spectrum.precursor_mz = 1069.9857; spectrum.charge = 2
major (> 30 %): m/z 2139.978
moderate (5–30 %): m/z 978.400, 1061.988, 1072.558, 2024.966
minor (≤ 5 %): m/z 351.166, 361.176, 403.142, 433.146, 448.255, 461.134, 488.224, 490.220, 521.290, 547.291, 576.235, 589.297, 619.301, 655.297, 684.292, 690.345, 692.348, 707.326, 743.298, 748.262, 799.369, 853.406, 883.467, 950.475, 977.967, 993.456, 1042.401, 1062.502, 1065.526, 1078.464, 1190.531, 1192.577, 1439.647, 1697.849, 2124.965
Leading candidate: ALQYAC(cam)GNALVC(cam)DNVEDAR (confidence 0.90)
Mods: carbamidomethylation on C6 and carbamidomethylation on C12 | Molecular formula: C87H139N27O32S2 | Precursor error: +2.2 ppm | Intensity explained: 14% | From protein: Structural maintenance of chromosomes protein 1A (SMC1A, Q14683) | Protein positions: 608-626 | Precursor neutral mass: 2137.957 Da
Annotation: 978.40 = y8, 1190.53 = y10, 361.18 = y3, 1062.50 = b10, 490.22 = y4, 547.29 = b5, 589.30 = y5, 707.33 = b6

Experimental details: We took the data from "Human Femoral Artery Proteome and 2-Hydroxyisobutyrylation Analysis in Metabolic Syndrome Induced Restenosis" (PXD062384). Origin (species): Homo sapiens. Proteins were subjected to digestion with trypsin. Instrument used: timsTOF Pro. Where isotope peaks gave a fragment's charge, it was converted to its singly charged m/z.